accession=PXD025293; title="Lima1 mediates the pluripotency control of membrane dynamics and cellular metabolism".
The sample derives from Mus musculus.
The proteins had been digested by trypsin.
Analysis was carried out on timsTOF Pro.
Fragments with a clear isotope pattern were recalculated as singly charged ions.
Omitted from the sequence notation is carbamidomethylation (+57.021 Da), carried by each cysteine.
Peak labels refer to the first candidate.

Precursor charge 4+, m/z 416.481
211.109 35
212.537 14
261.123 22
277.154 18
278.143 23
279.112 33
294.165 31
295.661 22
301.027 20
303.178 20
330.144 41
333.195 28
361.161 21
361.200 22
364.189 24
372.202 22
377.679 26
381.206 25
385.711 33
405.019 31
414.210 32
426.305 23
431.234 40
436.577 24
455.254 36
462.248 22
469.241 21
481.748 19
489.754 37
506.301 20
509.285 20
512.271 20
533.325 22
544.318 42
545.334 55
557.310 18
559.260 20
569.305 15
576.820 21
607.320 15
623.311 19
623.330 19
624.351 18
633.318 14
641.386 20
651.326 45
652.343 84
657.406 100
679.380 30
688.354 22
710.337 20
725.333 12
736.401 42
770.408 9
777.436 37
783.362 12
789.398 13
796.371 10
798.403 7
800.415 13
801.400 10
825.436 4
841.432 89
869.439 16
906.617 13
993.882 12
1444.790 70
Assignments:
  303.18 y2 +QR
  431.23 y3 +Q
  544.32 y4 +L
  657.41 y5 +L
  436.58 y10+++
  1444.79 y11 +H
  512.27 b4
  869.44 b7 +PPY
  414.21 y3-NH3
  777.44 y6-NH3
  624.35 int. PYHLL
Call: AFHRPPYHLLQQR (confidence 0.99)
Modifications: none
Formula: C77H115N25O17
Monoisotopic mass: 1661.8903 Da
Bonds covered: 8 of 12
From protein: Enhancer of mRNA-decapping protein 4 (Edc4, Q3UJB9)
Protein's organism: Mus musculus
Peptide ends: one end was not made by the enzyme
Residues the ladder does not order: A1-F2, P5-Y7, Q12-R13